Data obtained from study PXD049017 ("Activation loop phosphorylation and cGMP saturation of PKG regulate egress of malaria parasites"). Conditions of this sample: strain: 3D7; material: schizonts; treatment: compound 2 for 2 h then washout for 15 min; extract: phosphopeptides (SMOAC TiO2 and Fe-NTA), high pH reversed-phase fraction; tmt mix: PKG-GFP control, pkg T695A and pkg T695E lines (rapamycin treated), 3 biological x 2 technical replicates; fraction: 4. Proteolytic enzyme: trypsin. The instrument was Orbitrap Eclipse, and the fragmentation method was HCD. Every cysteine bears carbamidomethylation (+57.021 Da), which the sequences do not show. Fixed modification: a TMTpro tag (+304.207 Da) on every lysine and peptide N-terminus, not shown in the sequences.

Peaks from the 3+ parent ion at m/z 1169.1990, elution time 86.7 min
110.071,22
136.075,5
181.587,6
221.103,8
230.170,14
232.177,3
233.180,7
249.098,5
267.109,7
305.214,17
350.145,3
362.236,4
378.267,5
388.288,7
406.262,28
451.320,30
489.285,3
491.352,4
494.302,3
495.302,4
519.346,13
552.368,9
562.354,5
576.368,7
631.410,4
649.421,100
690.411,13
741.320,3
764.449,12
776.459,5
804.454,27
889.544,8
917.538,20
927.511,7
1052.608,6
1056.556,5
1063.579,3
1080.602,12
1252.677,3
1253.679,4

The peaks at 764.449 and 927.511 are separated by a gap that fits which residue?
Delta = 163.062; match: tyrosine (Y) (residue mass 163.063).

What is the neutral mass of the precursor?
A neutral mass of 3504.575 Da follows from (m/z − 1.00728) × 3.

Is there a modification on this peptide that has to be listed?
Yes. The peptide carries the following: oxidation on M8, phosphorylation on S12 and oxidation on M17.

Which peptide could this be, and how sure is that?
#1 TLGNNLYM(ox)NNES(ph)GDEHM(ox)LEYDPTK [98%]

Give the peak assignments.
110.071 = imm(H), 136.075 = imm(Y), 249.098 = internal EH-H2O, 267.109 = internal EH, 305.214 = intact tag, 378.267 = a1, 406.262 = b1, 451.320 = y1, 491.352 = a2, 519.346 = b2, 552.368 = y2, 576.368 = b3, 631.410 = y3-H2O, 649.421 = y3, 690.411 = b4, 764.449 = y4, 776.459 = a5, 804.454 = b5, 889.544 = a6, 917.538 = b6, 927.511 = y5, 1052.608 = a7, 1056.556 = y6, 1063.579 = b7-NH3, 1080.602 = b7, 1252.677 = y8-CH4SO, 1253.679 = y8-CH4SO+i

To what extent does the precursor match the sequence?
With a calculated m/z of 1169.1977, the error comes to +1.1 ppm.

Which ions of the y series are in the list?
y1, y2, y3, y4, y5 and y6.